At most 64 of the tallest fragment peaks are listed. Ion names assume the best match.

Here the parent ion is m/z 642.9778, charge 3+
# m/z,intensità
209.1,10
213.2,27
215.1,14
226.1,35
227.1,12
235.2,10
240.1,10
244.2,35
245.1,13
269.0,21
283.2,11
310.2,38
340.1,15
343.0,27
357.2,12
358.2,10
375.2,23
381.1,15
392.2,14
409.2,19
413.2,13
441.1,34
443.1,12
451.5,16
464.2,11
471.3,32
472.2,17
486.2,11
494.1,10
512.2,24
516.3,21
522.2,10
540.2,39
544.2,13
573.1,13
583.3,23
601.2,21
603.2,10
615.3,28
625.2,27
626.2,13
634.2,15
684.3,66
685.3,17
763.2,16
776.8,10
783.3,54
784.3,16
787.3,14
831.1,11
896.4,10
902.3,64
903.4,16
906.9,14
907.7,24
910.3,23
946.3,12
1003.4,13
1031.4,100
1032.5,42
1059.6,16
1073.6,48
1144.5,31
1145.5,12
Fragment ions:
226.1	y2-H2O
244.2	y2
343.0	b2
357.2	y3-H2O
375.2	y3
392.2	y7(2+)
486.2	y12(3+)
512.2	y4
516.3	b7(2+)
583.3	y5
601.2	b4
684.3	y6
685.3	y6 isotope
776.8	b12(2+)
783.3	y7
784.3	y7 isotope
787.3	b5
896.4	y8
902.3	b6
903.4	b6 isotope
1031.4	b7
1032.5	b7 isotope
1144.5	b8
1145.5	b8 isotope
Leading candidate: WREEWDEIVTAHMPK - 99%
Precursor mass error: +1.1 ppm
Share of listed intensity explained: 49%
Backbone bonds with an ion: 12 of 14
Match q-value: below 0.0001
Species: Bacillus subtilis
Precursor neutral mass: 1925.912 Da
Order taken from the database: W1-R2, P14-K15

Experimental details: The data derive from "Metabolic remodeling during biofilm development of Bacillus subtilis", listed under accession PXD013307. Sampled organism(s): Bacillus subtilis subsp. subtilis NCIB 3610 = ATCC 6051 = DSM 10. Conditions of this sample: strain: NCIB 3610; material: pellicle biofilm cells; time: 32 h. The peptides come from proteins digested with trypsin. Fragmentation was done with HCD. Expect fragment mass errors of up to 0.5 m/z.